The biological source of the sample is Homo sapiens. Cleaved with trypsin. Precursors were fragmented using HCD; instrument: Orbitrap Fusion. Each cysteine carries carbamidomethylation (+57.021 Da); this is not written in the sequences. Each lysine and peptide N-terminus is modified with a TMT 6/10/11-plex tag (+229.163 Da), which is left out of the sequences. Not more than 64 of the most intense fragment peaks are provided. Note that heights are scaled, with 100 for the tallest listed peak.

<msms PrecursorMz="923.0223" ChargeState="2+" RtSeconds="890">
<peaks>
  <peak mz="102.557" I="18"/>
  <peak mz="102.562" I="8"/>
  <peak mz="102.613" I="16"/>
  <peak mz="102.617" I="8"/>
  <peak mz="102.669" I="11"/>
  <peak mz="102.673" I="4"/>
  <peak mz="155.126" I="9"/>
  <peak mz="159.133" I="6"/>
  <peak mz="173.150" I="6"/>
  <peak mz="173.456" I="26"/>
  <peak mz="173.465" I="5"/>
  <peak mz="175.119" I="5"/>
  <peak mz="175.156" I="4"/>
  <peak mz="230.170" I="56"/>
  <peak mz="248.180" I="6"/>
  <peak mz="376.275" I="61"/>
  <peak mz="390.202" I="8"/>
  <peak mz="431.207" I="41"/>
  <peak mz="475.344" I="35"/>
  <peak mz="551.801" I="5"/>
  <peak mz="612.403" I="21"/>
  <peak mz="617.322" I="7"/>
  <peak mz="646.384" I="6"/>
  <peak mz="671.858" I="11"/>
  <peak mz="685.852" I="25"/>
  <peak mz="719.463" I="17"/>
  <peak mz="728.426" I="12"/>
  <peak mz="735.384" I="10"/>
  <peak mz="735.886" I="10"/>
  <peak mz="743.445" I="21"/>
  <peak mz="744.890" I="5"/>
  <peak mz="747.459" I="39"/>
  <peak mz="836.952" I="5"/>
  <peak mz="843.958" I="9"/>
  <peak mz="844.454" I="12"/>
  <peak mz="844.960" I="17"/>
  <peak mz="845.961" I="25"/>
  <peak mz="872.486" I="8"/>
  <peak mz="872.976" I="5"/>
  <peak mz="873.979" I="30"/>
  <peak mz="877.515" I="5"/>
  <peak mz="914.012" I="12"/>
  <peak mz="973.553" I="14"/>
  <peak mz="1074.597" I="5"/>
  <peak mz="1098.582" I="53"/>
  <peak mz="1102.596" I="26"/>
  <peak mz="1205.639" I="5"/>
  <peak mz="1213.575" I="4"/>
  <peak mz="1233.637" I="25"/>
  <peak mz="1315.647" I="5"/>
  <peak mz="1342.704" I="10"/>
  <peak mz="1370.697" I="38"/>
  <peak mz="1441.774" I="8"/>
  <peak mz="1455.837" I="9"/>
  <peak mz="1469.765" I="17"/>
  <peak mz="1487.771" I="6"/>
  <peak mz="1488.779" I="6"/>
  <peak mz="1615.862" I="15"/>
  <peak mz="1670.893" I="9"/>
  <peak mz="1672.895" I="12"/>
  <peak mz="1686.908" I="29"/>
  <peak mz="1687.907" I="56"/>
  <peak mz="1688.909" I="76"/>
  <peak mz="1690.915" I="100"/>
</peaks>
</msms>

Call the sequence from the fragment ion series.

Since the precursor at m/z 923.0223 has charge 2+, its neutral mass is 1844.030 Da.

The y ions, taken from the C-terminus, build up from water plus a proton (19.018):
y1 376.275: +357.257 = K(+229.16)
y2 475.344: +99.069 = V
y3 612.403: +137.059 = H
y4 743.445: +131.042 = M
y5 872.486: +129.041 = E
y7 1098.582: +226.096 = a gap, perhaps E + P
y8 1455.837: +357.255 = K(+229.16)
Whole peptide (MH+) minus the last y ion: 389.20 = C(+57.02) with the terminal +229.16

Starting from a proton (1.007), the b series reads from the N-terminus:
b1 390.202: +389.195 = C(+57.02) with the terminal +229.16
b2 747.459: +357.257 = K(+229.16)
b4 973.553: +226.094 = a gap, perhaps E + P
b5 1102.596: +129.043 = E
b6 1233.637: +131.041 = M
b7 1370.697: +137.060 = H
b8 1469.765: +99.068 = V
The whole peptide (MH+ - H2O) lies 357.26 above the last b ion, matching K(+229.16)

Result: CK[226.094]EMHVK, incomplete where a mass is shown.

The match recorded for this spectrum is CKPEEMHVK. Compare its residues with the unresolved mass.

- PE: calculated 226.095, observed 226.094
Whole peptide: calculated 1844.026 Da, measured 1844.030.

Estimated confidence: 99%
Identified fragments:
- 230.170: intact tag
- 376.275: y1
- 390.202: b1
- 475.344: y2
- 551.801: b5++
- 612.403: y3
- 617.322: b6++
- 685.852: b7++
- 719.463: a2
- 728.426: y8++
- 735.384: b8++
- 735.886: b8++ 13C
- 743.445: y4
- 747.459: b2
- 872.486: y5
- 914.012: precursor-H2O++
- 973.553: b4
- 1074.597: a5
- 1098.582: y7
- 1102.596: b5
- 1205.639: a6
- 1233.637: b6
- 1342.704: a7
- 1370.697: b7
- 1441.774: a8
- 1455.837: y8
- 1469.765: b8